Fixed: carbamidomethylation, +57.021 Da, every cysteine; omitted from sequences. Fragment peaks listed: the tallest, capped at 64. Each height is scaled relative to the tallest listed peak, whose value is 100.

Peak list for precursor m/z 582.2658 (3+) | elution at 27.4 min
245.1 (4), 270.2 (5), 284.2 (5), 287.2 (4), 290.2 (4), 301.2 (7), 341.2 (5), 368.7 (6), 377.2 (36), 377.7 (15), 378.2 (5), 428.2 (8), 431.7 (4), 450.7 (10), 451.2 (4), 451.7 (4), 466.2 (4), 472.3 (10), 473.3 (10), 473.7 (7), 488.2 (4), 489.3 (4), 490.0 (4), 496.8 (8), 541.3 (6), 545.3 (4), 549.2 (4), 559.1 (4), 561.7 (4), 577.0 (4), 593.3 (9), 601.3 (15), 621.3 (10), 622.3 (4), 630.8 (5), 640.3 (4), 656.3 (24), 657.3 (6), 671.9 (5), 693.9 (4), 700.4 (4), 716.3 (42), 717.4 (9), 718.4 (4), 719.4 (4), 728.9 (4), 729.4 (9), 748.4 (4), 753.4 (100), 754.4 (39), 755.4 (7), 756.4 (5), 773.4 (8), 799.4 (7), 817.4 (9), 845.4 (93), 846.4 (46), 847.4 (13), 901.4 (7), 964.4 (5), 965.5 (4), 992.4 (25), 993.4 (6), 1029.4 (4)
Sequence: RFPAEDEFPDLSAHN [near certain]
Mods: none
Molecular formula: C77H109N21O26
Error: -5.5 ppm
Intensity explained: 71%
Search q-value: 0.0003
Source protein: Creatine kinase B-type (CKB, P12277)
Protein positions: 13-27
Taxon: Homo sapiens
Cleavage: one end was not made by the enzyme
Residues the ladder does not order: R1-A4, H14-N15
Explained peaks: 270.2 -> y2; 341.2 -> y3; 428.2 -> y4; 541.3 -> y5; 656.3 -> y6; 753.4 -> y7; 377.2 -> y7²⁺; 450.7 -> y8²⁺; 1029.4 -> y9; 472.3 -> b4; 601.3 -> b5; 301.2 -> b5²⁺; 716.3 -> b6; 845.4 -> b7; 992.4 -> b8; 496.8 -> b8²⁺; 545.3 -> b9²⁺; 287.2 -> b2-NH3; 729.4 -> b13-H2O²⁺; 817.4 -> a7; 657.3 -> y6 iso1; 717.4 -> b6 iso1; 754.4 -> y7 iso1; 846.4 -> b7 iso1; 993.4 -> b8 iso1

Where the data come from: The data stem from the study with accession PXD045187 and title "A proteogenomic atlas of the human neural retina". Taxon: Homo sapiens. Experimental condition: material: neural retina; clinical group: healthy (no visual impairment). Proteolysis: chymotrypsin. MS/MS acquired on timsTOF Pro 2. Low-resolution MS/MS; allow 0.5 m/z on fragment masses.